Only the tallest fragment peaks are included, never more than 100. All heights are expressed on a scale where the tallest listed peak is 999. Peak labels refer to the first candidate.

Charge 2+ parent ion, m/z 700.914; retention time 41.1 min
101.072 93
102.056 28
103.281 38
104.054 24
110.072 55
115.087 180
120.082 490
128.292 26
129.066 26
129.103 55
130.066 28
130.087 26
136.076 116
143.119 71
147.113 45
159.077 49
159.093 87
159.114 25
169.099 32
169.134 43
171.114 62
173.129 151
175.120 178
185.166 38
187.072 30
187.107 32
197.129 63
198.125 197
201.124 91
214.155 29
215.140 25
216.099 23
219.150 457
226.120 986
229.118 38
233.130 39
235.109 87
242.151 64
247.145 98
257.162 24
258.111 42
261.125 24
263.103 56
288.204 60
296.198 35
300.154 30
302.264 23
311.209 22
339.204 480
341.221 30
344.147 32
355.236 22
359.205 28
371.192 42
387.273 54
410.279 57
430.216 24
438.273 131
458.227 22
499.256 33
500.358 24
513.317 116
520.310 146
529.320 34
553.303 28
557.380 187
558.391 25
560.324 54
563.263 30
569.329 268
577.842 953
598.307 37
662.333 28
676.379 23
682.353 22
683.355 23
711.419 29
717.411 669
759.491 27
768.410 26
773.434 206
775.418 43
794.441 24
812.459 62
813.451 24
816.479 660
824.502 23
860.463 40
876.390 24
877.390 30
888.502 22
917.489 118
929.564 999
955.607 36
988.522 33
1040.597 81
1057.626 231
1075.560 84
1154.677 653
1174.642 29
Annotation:
m/z 175.120: y1 +R
m/z 288.204: y2 +L
m/z 387.273: y3 +V
m/z 500.358: y4 +L
m/z 557.380: y5 +G
m/z 717.411: y6 +C[+57.0215]
m/z 359.205: y6^2
m/z 816.479: y7 +V
m/z 929.564: y8 +L
m/z 1057.626: y9 +Q
m/z 529.320: y9^2
m/z 1154.677: y10 +P
m/z 577.842: y10^2
m/z 247.145: b2 +FV
m/z 1040.597: y9-17
m/z 569.329: y10-17^2
m/z 219.150: a2
m/z 143.119: int(GL-28)
m/z 169.134: int(VP-28)
m/z 171.114: int(GL)
m/z 197.129: int(VP)
m/z 198.125: int(PQ-28)
m/z 214.155: int(QL-28)
m/z 226.120: int(PQ)
m/z 242.151: int(QL)
m/z 339.204: int(PQL)
m/z 341.221: int(QLV)
m/z 430.216: int(LVC[+57.0215]G)
m/z 438.273: int(VPQL)
m/z 598.307: int(PQLVC[+57.0215])
m/z 101.072: Q immonium
m/z 120.082: F immonium
Proposed sequence: FVPQLVC[+57.0215]GLVLR, probability 0.99
Modified residues: carbamidomethylation on C7 | Theoretical neutral mass: 1399.8010 Da | Backbone bonds with an ion: 10 of 11 | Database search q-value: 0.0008 | Species: Equus caballus | Order not fixed by the main ion series: F1-V2

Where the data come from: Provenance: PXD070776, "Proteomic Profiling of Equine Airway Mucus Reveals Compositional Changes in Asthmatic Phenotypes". The sample under study is from Equus caballus. The proteins were cleaved with trypsin. Spectra from Q Exactive HF, fragmentation method HCD.